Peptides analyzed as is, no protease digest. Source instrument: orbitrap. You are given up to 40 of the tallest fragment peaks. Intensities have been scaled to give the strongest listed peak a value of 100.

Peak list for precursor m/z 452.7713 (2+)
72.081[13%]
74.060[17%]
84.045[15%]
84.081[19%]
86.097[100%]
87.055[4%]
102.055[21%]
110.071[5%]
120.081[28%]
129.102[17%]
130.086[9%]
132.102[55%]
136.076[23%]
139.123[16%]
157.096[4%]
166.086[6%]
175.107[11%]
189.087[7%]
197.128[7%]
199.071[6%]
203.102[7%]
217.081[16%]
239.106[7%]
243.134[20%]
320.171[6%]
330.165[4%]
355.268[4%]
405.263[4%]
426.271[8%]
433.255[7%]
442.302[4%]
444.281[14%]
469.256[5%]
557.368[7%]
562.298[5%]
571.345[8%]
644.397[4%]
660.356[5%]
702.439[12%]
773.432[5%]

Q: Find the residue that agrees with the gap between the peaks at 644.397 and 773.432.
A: Spacing 129.035 -> glutamate (E), residue mass 129.043.

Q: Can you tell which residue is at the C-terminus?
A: L/I (leucine or isoleucine).

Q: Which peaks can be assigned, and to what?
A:
y1+ +L	132.10
y6+	702.44
b2+ +TT	203.10
b4+ +KL	444.28
b5+ +I	557.37
b6+ +S	644.40
b7+ +E	773.43
y2-H2O+	243.13
y3-H2O+	330.17
b4-H2O+	426.27
a1+	74.06
a2+	175.11
SE-CO internal	189.09
SE-H2O internal	199.07
SE internal	217.08
KLI internal	355.27
KLIS internal	442.30
imm. E-H2O	84.05
imm. K-NH3	84.08
imm. L/I	86.10
imm. E	102.06

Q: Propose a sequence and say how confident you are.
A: TTKLISEL [high, 95%]

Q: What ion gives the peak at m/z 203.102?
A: Peak at m/z 203.102, assigned b2+: the first 2 residues (TT), charge 1+.

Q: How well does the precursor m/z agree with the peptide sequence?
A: Error in ppm: +0.4 (calculated m/z 452.7711).

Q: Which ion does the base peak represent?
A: The signal at m/z 86.097 is annotated imm. L/I: the immonium ion of leucine or isoleucine.